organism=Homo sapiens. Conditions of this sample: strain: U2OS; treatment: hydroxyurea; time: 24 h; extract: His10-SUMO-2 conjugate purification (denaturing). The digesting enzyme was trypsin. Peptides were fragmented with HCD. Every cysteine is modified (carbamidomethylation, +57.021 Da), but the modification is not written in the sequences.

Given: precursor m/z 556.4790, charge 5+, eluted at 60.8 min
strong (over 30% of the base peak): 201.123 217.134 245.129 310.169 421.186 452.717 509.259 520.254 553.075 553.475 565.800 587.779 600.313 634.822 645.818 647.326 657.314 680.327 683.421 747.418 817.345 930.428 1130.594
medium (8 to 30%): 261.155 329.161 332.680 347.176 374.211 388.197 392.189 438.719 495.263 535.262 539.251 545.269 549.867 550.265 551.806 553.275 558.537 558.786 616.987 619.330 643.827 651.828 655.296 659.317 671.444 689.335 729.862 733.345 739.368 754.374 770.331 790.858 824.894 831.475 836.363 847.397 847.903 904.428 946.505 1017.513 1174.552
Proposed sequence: [Gln->pyro-Glu]-QLERHQELLCSVKPFICHVCNK
How sure: 0.99
Elemental formula: C120H192N36O34S3
Calculated mass: 2777.3564 Da
Matched intensity: 64%
Bonds covered: 16 of 21
From protein: Zinc finger and BTB domain-containing protein 21 (ZBTB21, Q9ULJ3)
Protein's organism: Homo sapiens
Order not shown by the fragments: Q1-H5, N21-K22
Explained peaks: y2 (261.155) | y3 (421.186) | y4 (520.254) | y5 (657.314) | y5(2+) (329.161) | y6 (817.345) | y7 (930.428) | y8(2+) (539.251) | y9 (1174.552) | y9(2+) (587.779) | y9(3+) (392.189) | y10(2+) (651.828) | y13(2+) (824.894) | y13(3+) (550.265) | b5 (647.326) | b6(2+) (388.197) | b7 (904.428) | b7(2+) (452.717) | b8 (1017.513) | b8(2+) (509.259) | b9 (1130.594) | b9(2+) (565.800) | b10(2+) (645.818) | b11(2+) (689.335) | b15(3+) (616.987) | b11-H2O(2+) (680.327) | b12-H2O(2+) (729.862) | a5 (619.330) | precursor-NH3(5+) (553.075) | int(PF-CO) (217.134) | int(PF) (245.129) | int(PFICHV) (754.374) | precursor-NH3(5+)+i (553.275) | precursor-NH3(5+)+2i (553.475)